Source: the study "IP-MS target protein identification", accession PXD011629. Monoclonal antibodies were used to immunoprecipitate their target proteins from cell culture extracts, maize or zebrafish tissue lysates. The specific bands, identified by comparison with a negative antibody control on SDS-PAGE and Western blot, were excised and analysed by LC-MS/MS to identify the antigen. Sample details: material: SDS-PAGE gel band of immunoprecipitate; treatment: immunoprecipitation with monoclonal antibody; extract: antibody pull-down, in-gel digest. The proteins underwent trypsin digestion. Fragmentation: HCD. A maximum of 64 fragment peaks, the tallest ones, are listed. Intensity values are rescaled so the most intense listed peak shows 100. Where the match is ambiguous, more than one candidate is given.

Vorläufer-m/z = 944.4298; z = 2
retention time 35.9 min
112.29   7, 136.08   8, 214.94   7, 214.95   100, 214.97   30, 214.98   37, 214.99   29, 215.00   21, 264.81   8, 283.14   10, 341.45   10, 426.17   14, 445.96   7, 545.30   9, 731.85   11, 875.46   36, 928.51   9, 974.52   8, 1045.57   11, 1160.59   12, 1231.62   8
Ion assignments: 136.08 = Y immonium, 283.14 = a2, 426.17 = b3, 545.30 = y4, 731.85 = y13(2+), 875.46 = y7, 974.52 = y8, 1045.57 = y9, 1160.59 = y10, 1231.62 = y11
Suggested sequence: YFDAC(+57.02)ADAVSKDELQR
Conf.: 0.90
Lower-ranked matches: none close
Mods: carbamidomethylation on C5
Precursor mass error: -1.0 ppm
Explained intensity: 32%
Backbone bonds with an ion: 7 of 15
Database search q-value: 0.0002
From protein: Ceramide transfer protein (CERT1, Q9Y5P4)
Organism: Homo sapiens
Measured neutral mass: 1886.845 Da